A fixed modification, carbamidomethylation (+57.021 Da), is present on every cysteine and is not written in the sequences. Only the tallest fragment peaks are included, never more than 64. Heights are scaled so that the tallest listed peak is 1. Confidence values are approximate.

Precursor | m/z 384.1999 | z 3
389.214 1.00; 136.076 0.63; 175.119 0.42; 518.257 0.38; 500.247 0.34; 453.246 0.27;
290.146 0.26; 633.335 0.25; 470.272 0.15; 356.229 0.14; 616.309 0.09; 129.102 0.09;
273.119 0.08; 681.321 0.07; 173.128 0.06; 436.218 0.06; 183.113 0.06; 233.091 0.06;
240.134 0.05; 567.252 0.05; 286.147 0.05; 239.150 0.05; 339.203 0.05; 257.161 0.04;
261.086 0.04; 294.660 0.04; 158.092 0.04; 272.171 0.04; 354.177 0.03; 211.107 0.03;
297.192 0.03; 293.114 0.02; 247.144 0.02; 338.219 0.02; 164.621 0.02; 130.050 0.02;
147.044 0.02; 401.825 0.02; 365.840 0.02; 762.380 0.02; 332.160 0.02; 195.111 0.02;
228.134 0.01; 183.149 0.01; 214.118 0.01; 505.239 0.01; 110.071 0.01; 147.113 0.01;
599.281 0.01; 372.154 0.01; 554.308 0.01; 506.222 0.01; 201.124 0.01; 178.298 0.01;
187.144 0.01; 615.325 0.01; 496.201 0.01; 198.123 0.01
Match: KQVNYEVDR (confidence 99%)
Formula: C49H79N15O17 | Calculated monoisotopic mass: 1149.5778 Da | Residues the ladder does not order: K1-Q2
Ion assignments:
136.076,immonium Y
158.092,y1-NH3
175.119,y1
195.111,y3++
214.118,int(VN)
228.134,int(QV)
239.150,b2-H2O
240.134,b2-NH3
257.161,b2
273.119,y2-NH3
290.146,y2
293.114,int(YE)
332.160,y5-H2O++
338.219,b3-H2O
339.203,b3-NH3
356.229,b3
389.214,y3
453.246,b4-NH3
470.272,b4
500.247,y4-H2O
505.239,int(QVNY)
506.222,int(VNYE)
518.257,y4
615.325,b5-H2O
616.309,b5-NH3
633.335,b5
681.321,y5
762.380,b6

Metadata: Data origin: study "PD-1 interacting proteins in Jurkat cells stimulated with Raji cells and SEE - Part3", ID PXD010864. The biological source of the sample is Homo sapiens. Affinity purification-mass spectrometry of Twin-Strep-tagged PD-1 expressed in Jurkat T cells to define the PD-1 interactome after contact with Raji B cells, with or without PD-L1 and the superantigen SEE. Cells were lysed before or 2 and 5 min after contact, with untagged PD-1 Jurkat cells as specificity controls, in three biological replicates. The runs here are peak lists from data-dependent runs used for spectral library building. Sample conditions: strain: Jurkat T cells with Raji B cells; material: cell lysate; extract: Strep-Tactin affinity purification of PD-1 complexes. Protein digestion was performed with trypsin. Instrument: Orbitrap Fusion Lumos. Note that fragments of known charge are reported as if singly charged.